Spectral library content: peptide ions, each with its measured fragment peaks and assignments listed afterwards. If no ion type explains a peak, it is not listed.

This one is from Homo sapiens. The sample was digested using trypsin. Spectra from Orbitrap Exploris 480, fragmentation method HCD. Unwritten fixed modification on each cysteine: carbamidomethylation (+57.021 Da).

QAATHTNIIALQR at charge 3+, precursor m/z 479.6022
110.071/168 immonium H
158.093/53 y1-NH3
172.108/71 a2
175.119/218 y1
246.124/106 b5-H2O²⁺
286.150/72 y2-NH3
296.644/38 b6-H2O²⁺
303.176/408 y2
353.665/157 b7-H2O²⁺
410.209/101 b8-H2O²⁺
411.198/46 internal ATHT
416.259/178 y3
473.599/138 prec-H2O³⁺
473.934/165 prec-H2O³⁺ iso1
487.295/999 y4
492.216/53 b5-NH3
559.306/52 b11-NH3²⁺
600.380/454 y5
610.345/76 y11-H2O²⁺
707.310/342 b7-NH3
713.463/72 y6
820.384/324 b8-NH3
928.552/102 y8
Est. probability: 0.99

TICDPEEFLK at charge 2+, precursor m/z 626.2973
120.080/31 immonium F
129.102/31 y1-H2O
130.086/19 y1-NH3
133.042/126 immonium C(cam)
147.112/55 y1
187.143/999 a2
215.138/177 b2
227.101/22 internal PE
248.069/20 internal CD-CO
260.195/18 y2
276.063/95 internal CD
356.145/41 internal PEE
375.168/26 b3
381.704/24 y6²⁺
389.146/11 internal ICD
407.261/54 y3
490.194/23 b4
503.211/47 internal PEEF
510.225/10 y8-H2O²⁺
519.231/43 y8²⁺
536.306/45 y4
575.776/20 y9²⁺
616.296/25 internal PEEFL
617.785/11 prec-NH3²⁺
665.350/15 y5
762.399/555 y6
877.425/146 y7
1019.452/12 y8-H2O
1020.427/39 y8-NH3
1037.456/637 y8
Est. probability: 0.99